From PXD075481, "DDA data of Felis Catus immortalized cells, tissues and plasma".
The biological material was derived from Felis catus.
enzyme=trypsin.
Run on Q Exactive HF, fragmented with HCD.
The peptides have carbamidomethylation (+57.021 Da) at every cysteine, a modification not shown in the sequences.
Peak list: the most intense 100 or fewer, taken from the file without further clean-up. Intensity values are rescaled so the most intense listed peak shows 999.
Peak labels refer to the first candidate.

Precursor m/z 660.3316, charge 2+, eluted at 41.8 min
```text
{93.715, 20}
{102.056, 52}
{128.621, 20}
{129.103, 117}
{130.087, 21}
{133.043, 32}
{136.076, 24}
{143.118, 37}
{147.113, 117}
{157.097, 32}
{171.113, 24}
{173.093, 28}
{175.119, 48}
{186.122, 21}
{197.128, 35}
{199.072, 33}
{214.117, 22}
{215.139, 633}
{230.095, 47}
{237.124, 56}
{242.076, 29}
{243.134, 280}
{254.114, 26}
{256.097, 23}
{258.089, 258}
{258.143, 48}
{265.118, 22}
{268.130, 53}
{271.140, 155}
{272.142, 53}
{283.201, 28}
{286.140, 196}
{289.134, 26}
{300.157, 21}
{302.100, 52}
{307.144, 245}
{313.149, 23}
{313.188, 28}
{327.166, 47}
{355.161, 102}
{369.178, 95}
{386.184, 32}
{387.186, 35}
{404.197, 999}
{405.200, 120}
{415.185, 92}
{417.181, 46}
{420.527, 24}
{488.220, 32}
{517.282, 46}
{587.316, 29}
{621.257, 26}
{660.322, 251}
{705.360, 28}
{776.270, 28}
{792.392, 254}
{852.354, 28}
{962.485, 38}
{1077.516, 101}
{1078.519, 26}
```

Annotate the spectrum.
* 102.056 = imm E
* 129.103 = y1-H2O
* 130.087 = y1-NH3
* 133.043 = imm C(cam)
* 143.118 = internal GI-CO
* 147.113 = y1
* 171.113 = internal GI
* 215.139 = a2
* 230.095 = internal PC-CO
* 243.134 = b2
* 258.089 = internal PC
* 258.143 = internal GIS
* 286.140 = internal DGI
* 289.134 = y2-H2O
* 302.100 = internal EDG
* 307.144 = y2
* 386.184 = y3-H2O
* 387.186 = a4
* 404.197 = y3
* 405.200 = y3 isotope
* 415.185 = b4
* 517.282 = y4
* 705.360 = y6
* 792.392 = y7
* 1077.516 = y10
* 1078.519 = y10 isotope

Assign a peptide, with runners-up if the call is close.
IEDGISSTLPCK (99%)

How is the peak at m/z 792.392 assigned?
m/z 792.392, ion y7, the last 7 residues (SSTLPCK), charge 1+.

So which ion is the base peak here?
m/z 404.197 corresponds to y3, i.e. the last 3 residues (PCK), charge 1+.

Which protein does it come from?
Leucine zipper protein 1 (LUZP1, A0ABI7ZYW3), residues 243 to 254.

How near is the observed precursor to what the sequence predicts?
Calculation gives m/z 660.3292, hence an error of +3.6 ppm.